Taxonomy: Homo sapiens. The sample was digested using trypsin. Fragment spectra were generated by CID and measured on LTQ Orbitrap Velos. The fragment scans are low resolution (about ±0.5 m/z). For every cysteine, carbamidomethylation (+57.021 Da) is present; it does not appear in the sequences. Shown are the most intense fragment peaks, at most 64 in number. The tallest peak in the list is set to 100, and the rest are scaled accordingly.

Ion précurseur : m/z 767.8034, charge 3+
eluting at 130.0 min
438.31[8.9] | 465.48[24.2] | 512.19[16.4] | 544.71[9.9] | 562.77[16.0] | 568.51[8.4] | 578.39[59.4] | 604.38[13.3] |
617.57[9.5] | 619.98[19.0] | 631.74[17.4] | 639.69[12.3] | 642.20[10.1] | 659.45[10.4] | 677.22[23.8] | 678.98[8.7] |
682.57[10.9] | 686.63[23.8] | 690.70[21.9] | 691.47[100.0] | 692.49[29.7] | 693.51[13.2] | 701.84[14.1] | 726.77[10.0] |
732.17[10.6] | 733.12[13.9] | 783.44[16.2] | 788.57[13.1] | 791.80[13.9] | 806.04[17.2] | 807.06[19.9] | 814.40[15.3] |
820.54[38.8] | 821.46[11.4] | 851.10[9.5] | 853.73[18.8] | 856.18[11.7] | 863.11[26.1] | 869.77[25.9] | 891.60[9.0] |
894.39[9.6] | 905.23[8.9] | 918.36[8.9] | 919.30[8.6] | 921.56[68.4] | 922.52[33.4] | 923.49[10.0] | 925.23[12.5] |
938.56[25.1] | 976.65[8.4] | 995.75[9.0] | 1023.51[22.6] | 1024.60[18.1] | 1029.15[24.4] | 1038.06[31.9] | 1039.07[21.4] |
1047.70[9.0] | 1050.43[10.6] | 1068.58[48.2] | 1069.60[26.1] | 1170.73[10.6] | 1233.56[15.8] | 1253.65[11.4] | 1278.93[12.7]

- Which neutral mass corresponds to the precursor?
  A neutral mass of 2300.388 Da follows from (m/z − 1.00728) × 3.

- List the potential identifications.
  LISIHIK[+4.0251]VDPLFTELLNGIR[+6.0201]
Match confidence: 0.99

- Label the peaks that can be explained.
  578.39 [y5]; 617.57 [b11 2+]; 659.45 [b6-H2O]; 691.47 [y6]; 692.49 [y6 isotope]; 806.04 [b14 2+]; 820.54 [y7]; 821.46 [y7 isotope]; 869.77 [y15 2+]; 891.60 [b8-NH3]; 921.56 [y8]; 922.52 [y8 isotope]; 995.75 [b18-H2O 2+ or a9]; 1038.06 [y18 2+]; 1068.58 [y9]; 1069.60 [y9 isotope]

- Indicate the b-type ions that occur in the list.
  b11 and b14.

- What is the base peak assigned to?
  m/z 691.47 is labelled y6, which refers to the last 6 residues (LLNGIR), charge 1+.

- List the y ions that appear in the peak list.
  y5, y6, y7, y8, y9, y15 and y18.

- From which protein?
  Stalled ribosome sensor GCN1 (GCN1, Q92616), residues 2374 to 2393.